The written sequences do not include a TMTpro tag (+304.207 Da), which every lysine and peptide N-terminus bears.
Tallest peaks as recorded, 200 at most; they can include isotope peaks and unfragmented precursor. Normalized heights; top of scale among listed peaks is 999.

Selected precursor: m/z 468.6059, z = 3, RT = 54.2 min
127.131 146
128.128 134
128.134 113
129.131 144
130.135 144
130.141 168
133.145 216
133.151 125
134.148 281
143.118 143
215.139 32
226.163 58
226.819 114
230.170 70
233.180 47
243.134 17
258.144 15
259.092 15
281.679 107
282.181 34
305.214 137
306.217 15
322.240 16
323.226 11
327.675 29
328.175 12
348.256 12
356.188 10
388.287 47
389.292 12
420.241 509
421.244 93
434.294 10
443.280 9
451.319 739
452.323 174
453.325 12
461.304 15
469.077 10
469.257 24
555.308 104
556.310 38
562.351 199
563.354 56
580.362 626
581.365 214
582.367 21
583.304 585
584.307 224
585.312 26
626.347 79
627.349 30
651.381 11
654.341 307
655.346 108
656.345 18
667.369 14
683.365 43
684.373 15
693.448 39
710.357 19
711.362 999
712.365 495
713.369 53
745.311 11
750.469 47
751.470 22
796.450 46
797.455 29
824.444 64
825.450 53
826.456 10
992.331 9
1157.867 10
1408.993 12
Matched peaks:
127.131 → reporter
128.128 → reporter
128.134 → reporter
129.131 → reporter
130.135 → reporter
130.141 → reporter
133.145 → reporter
133.151 → reporter
134.148 → reporter
215.139 → int(LE-CO)
226.163 → y1++
243.134 → int(LE)
281.679 → y2-H2O++
282.181 → y2-H2O++ isotope
305.214 → whole tag
306.217 → whole tag isotope
420.241 → b1
421.244 → b1 isotope
434.294 → y1-NH3
451.319 → y1
452.323 → y1 isotope
453.325 → y1 2nd isotope
555.308 → a2
556.310 → a2 isotope
562.351 → y2-H2O
563.354 → y2-H2O isotope
580.362 → y2
581.365 → y2 isotope
582.367 → y2 2nd isotope
583.304 → b2
584.307 → b2 isotope
585.312 → b2 2nd isotope
626.347 → a3
627.349 → a3 isotope
654.341 → b3
655.346 → b3 isotope
656.345 → b3 2nd isotope
683.365 → a4
684.373 → a4 isotope
693.448 → y3
711.362 → b4
712.365 → b4 isotope
713.369 → b4 2nd isotope
750.469 → y4
751.470 → y4 isotope
796.450 → a5
797.455 → a5 isotope
824.444 → b5
825.450 → b5 isotope
826.456 → b5 2nd isotope
Proposed peptide: DYAGLEK
Confidence: 99%
Could also be: none found
Modified residues: only the fixed ones
Molecular formula: C51[13C]14H104N10[15N]4O19
Share of listed intensity explained: 92%
Cleavages seen: 6 of 6
Protein match: Adventurous gliding motility protein U (AZI86_10310, A0A150WSN9)
Residues: 644-650
Order taken from the database: none

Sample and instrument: Organism of origin: Bdellovibrio bacteriovorus HD100. Sample conditions: strain: HD100 and K-12 MG1655; material: cell pellet; genotype: wild type; medium: Ca/HEPES buffer. Protease for the digest: trypsin. The instrument was Orbitrap Fusion Lumos.